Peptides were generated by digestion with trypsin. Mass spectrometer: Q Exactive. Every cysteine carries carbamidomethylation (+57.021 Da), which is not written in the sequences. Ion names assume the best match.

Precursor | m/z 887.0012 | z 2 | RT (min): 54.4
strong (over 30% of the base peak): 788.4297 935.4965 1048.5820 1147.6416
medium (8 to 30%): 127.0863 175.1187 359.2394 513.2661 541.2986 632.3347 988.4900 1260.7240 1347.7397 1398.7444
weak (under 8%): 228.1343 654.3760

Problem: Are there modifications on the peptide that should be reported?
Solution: No, there is none to report.

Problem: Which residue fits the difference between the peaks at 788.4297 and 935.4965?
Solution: The gap equals 147.0668 and corresponds to phenylalanine (F), which has a residue mass of 147.0684.

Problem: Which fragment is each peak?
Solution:
y1 +R: 175.1187
y3 +LA: 359.2394
y6 +TGD: 632.3347
y8 +GV: 788.4297
y9 +F: 935.4965
y10 +I: 1048.5820
y11 +V: 1147.6416
y12 +L: 1260.7240
y13 +S: 1347.7397
b6: 513.2661

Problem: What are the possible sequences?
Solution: IAGPSSLVIFGVTGDLAR - 0.99

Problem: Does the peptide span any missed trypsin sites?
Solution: None.

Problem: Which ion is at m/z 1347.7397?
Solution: The ion y13 gives the peak at m/z 1347.7397; it corresponds to the last 13 residues (SLVIFGVTGDLAR), charge 1+.

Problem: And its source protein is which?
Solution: Glucose-6-phosphate 1-dehydrogenase (zwf, A0A9R0U899), residues 18 to 35.

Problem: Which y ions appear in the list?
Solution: y1, y3, y6, y8, y9, y10, y11, y12 and y13.